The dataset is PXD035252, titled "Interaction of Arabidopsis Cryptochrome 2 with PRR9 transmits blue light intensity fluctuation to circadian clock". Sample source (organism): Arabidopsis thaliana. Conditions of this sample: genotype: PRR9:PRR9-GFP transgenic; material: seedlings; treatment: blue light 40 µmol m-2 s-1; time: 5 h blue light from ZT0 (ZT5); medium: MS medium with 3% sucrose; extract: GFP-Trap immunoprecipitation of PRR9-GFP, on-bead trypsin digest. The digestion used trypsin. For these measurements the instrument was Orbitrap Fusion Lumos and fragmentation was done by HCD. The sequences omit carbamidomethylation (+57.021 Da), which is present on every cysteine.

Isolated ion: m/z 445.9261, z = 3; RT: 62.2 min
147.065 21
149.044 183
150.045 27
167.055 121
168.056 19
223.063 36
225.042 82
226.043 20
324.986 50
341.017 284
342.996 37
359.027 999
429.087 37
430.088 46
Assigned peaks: none made
Shortlist:
* ASIIGPLVTEHAK | 0.60
* other | 0.40
Neutral mass: 1334.756 Da